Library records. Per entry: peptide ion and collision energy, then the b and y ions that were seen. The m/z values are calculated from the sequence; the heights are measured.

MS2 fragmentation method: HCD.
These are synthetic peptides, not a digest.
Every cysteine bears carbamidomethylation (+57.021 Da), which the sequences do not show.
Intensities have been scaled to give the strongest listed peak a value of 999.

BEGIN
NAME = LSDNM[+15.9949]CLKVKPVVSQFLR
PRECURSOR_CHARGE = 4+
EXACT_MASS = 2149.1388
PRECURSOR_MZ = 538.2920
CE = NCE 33
mz,I,annotation
175.12,150,y1
201.12,200,b2
288.20,60,y2
325.68,30,y5^2
375.22,20,y6^2
435.27,260,y3
473.28,579,y8^2
525.31,20,y13^3
537.33,210,y9^2
563.33,200,y4
574.32,50,y14^3
586.86,20,y10^2
612.34,210,y15^3
650.36,919,y5
650.68,340,y16^3
650.91,100,y11^2
659.35,60,b17^3
679.69,889,y17^3
701.37,20,b12^2
707.45,60,y12^2
737.26,60,b6
749.43,739,y6
787.47,160,y13^2
848.50,200,y7
860.98,70,y14^2
918.01,50,y15^2
945.55,999,y8
1073.65,50,y9
1172.71,20,y10
END

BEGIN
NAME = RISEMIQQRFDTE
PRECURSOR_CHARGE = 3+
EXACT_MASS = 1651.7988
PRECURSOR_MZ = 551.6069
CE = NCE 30
mz,I,annotation
148.06,869,y1
249.11,210,y2
309.16,420,b5^2
365.70,90,b6^2
429.73,30,b7^2
462.21,30,y7^2
571.81,160,b9^2
617.31,669,b5
645.34,70,b10^2
667.30,110,y5
702.86,999,b11^2
730.39,240,b6
753.38,450,b12^2
795.36,340,y6
858.45,40,b7
923.42,190,y7
END

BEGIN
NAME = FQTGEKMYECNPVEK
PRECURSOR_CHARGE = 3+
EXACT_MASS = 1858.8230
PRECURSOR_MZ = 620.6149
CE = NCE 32
mz,I,annotation
147.11,619,y1
276.13,509,b2
276.16,200,y2
373.68,20,y6^2
375.22,80,y3
377.18,70,b3
472.28,559,y4
563.25,30,b5
586.32,150,y5
649.30,280,y10^2
713.82,30,y11^2
742.33,200,y12^2
746.35,320,y6
792.86,999,y13^2
856.88,40,y14^2
857.37,140,b14^2
875.39,380,y7
1038.46,470,y8
1169.50,330,y9
1297.59,30,y10
1388.56,30,b11
END

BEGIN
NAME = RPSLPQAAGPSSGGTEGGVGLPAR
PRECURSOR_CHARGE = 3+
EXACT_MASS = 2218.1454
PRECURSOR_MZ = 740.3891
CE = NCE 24
mz,I,annotation
175.12,94,y1
254.16,62,b2
340.20,94,b6^2
343.21,999,y3
375.72,312,b7^2
411.24,187,b8^2
439.75,281,b9^2
454.28,343,b4
456.29,156,y4
478.76,62,y10^2
488.27,62,b10^2
513.31,843,y5
531.79,125,b11^2
535.78,31,y12^2
575.30,62,b12^2
579.30,62,y13^2
603.81,62,b13^2
612.38,125,y6
632.33,125,b14^2
669.40,219,y7
671.34,656,y15^2
679.39,250,b6
682.85,219,b15^2
699.85,468,y16^2
726.43,843,y8
735.37,281,y17^2
747.37,250,b16^2
750.43,375,b7
770.89,62,y18^2
775.88,94,b17^2
804.39,219,b18^2
821.46,843,b8
853.93,187,b19^2
855.47,343,y9
878.48,718,b9
882.44,219,b20^2
883.45,281,y20^2
938.98,156,b21^2
939.99,62,y21^2
956.52,125,y10
1013.54,219,y11
1062.57,125,b11
1070.56,343,y12
1149.60,125,b12
1157.59,187,y13
1206.62,62,b13
1244.62,62,y14
1263.64,62,b14
1341.68,94,y15
1364.69,31,b15
1398.70,125,y16
END

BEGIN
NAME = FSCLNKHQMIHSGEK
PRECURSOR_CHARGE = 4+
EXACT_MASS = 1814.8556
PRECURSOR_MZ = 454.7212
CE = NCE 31
mz,I,annotation
147.11,180,y1
235.11,110,b2
276.16,20,y2
279.14,80,y5^2
333.18,80,y3
335.68,40,y6^2
356.17,60,y9^3
395.14,30,b3
420.21,280,y4
436.89,30,y11^3
465.23,50,y8^2
474.58,70,y12^3
508.24,50,b8^2
527.93,370,y13^3
533.76,190,y9^2
556.94,659,y14^3
557.27,999,y5
573.76,30,b9^2
597.81,80,y10^2
630.30,30,b10^2
654.83,210,y11^2
670.35,130,y6
711.37,300,y12^2
770.86,20,b13^2
791.38,20,y13^2
801.39,130,y7
929.45,60,y8
1066.51,60,y9
END

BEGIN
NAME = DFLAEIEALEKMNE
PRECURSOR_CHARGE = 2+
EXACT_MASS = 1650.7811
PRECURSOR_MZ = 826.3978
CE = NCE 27
mz,I,annotation
148.06,160,y1
262.10,549,y2
263.10,959,b2
376.19,999,b3
393.14,180,y3
447.22,589,b4
521.24,539,y4
576.27,829,b5
630.33,60,b11^2
650.28,470,y5
689.35,370,b6
695.35,40,y12^2
695.85,20,b12^2
752.87,20,b13^2
763.37,410,y6
818.39,280,b7
834.40,519,y7
889.43,360,b8
963.45,669,y8
1002.51,190,b9
1076.53,420,y9
1131.56,160,b10
1205.57,270,y10
1276.61,220,y11
1389.69,20,y12
1390.69,130,b12
END

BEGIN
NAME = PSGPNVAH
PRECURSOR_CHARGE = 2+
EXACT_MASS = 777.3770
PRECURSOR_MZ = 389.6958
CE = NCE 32
mz,I,annotation
156.08,999,y1
185.09,140,b2
227.11,509,y2
242.11,60,b3
297.65,20,y6^2
326.18,100,y3
440.23,70,y4
453.21,140,b5
537.28,130,y5
552.28,100,b6
594.30,190,y6
623.31,20,b7
681.33,380,y7
END

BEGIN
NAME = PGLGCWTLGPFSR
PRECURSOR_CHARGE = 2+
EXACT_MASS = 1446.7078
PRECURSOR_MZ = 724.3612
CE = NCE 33
mz,I,annotation
155.08,823,b2
175.12,196,y1
262.15,98,y2
268.17,353,b3
325.19,196,b4
409.22,20,y3
485.22,196,b5
506.27,274,y4
562.27,39,y9^2
563.29,999,y5
671.30,98,b6
676.38,568,y6
772.34,78,b7
777.43,901,y7
885.43,59,b8
942.45,39,b9
963.50,744,y8
1123.54,333,y9
1180.56,862,y10
1186.57,20,b11
1293.64,176,y11
1350.66,372,y12
END

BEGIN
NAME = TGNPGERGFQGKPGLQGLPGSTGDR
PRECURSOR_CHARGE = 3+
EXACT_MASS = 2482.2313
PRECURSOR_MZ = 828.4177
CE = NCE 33
mz,I,annotation
159.08,51,b2
175.12,230,y1
273.12,77,b3
345.16,51,y7^2
592.27,51,y6
627.83,154,y13^2
663.83,51,b13^2
689.32,999,y7
712.34,51,b7
784.41,26,y16^2
802.41,102,y8
841.42,26,b17^2
859.43,410,y9
916.43,51,b9
987.49,230,y10
1044.49,154,b10
1100.57,77,y11
1101.51,102,b11
1106.07,102,y22^2
1157.59,128,y12
1229.60,359,b12
1254.64,384,y13
END